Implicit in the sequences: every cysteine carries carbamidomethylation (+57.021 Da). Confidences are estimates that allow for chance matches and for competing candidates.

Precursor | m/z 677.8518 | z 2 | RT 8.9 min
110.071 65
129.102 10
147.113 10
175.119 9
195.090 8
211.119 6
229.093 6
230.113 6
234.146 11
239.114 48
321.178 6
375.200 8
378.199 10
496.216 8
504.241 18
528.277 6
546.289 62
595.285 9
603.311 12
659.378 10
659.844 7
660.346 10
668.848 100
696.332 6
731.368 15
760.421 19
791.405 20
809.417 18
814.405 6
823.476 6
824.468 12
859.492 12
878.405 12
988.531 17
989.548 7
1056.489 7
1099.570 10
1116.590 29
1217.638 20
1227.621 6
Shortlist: {"HTQEVTLPAGSSK": 0.99}
Modified residues: none | Monoisotopic mass: 1353.6888 Da | Precursor mass error: +0.2 ppm | Intensity explained: 78% | Cleavages seen: 11 of 12 | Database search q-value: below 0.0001 | Observed mass: 1353.689 Da | Stretches of unproven order: P8-A9
Annotation: 668.848: parent-H2O++, 110.071: imm H, 546.289: y6, 239.114: b2, 1116.590: y11, 791.405: b7-H2O, 1217.638: y12, 760.421: y8, 809.417: b7, 988.531: y10, 859.492: y9, 234.146: y2, 147.113: y1, 129.102: y1-H2O, 378.199: y4, 1099.570: y11-NH3, 659.378: y7, 595.285: b5, 496.216: b4, 211.119: a2, 230.113: TQ internal, 321.178: y3, 696.332: b6, 528.277: y6-H2O
Likely also present: ESMQM[Oxidation]QVEAER (2+, m/z 677.29): 175.119: y1, 375.200: y3, 504.241: y4, 603.311: y5, 731.368: y6, 878.405: y7

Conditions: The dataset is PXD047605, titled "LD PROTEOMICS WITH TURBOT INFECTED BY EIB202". The sample was prepared from Scophthalmus maximus. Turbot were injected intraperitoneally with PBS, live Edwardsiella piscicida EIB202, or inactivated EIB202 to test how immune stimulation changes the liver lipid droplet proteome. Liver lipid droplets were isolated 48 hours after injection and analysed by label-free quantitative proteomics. Recorded for this sample: material: liver lipid droplets; time: 48 hours post-injection; treatment: PBS injection (control). The enzyme used for digestion was trypsin. Fragment spectra were generated by HCD and measured on Q Exactive HF.